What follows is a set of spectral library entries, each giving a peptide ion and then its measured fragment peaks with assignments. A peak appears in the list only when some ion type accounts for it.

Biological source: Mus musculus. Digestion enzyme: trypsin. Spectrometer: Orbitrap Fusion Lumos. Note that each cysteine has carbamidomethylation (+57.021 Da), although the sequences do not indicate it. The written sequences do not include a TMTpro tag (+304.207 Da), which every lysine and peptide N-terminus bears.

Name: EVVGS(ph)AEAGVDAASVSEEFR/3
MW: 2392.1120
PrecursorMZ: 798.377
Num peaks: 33
158.092 6 y1-NH3
175.119 22 y1
187.071 9 internal-DA
217.081 7 internal-SE
258.108 8 internal-EAG
272.124 11 internal-AEA
305.214 12 whole tag
322.187 21 y2
343.161 10 internal-AGVD
434.256 26 b1
451.230 12 y3
505.329 9 a2
533.325 72 b2
580.271 11 y4
632.393 83 b3
667.304 52 y5
689.415 17 b4
758.436 64 b5-H3PO4
766.372 30 y6
829.473 96 b6-H3PO4
853.404 64 y7
924.441 56 y8
958.515 100 b7-H3PO4
995.478 51 y9
1029.552 43 b8-H3PO4
1056.490 12 b7
1086.573 47 b9-H3PO4
1092.493 11 y10-H2O
1110.504 94 y10
1184.549 9 b9
1209.574 10 y11
1266.594 38 y12
1337.631 16 y13
ID confidence: 0.99

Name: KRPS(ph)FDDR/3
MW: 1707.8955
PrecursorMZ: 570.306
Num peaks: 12
112.087 5 imm R-NH3
175.119 67 y1
273.119 6 y2-NH3
290.146 100 y2
305.214 8 whole tag
718.315 16 y6-H3PO4
718.906 35 b7-H3PO4++
893.617 10 b2
1059.690 10 b4-H3PO4
1321.786 74 b6-H3PO4
1419.766 26 b6
1708.897 22 prec
ID confidence: 0.99

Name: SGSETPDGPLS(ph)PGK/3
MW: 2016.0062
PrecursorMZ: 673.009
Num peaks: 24
155.081 7 internal-GP
213.087 8 internal-PD
270.108 13 internal-PDG
305.214 12 whole tag
392.246 13 b1
394.253 7 y5-H3PO4++
449.268 7 b2
451.320 39 y1
508.341 49 y2
536.299 13 b3
577.330 9 y9-H3PO4++
605.394 100 y3
637.347 7 a4
647.332 5 b4-H2O
665.342 49 b4
738.395 12 a5
748.379 20 b5-H2O
766.390 73 b5
787.499 17 y5-H3PO4
884.552 12 y6-H3PO4
941.573 29 y7-H3PO4
978.469 28 b7
1017.480 4 b8-H2O
1035.490 31 b8
ID confidence: 0.99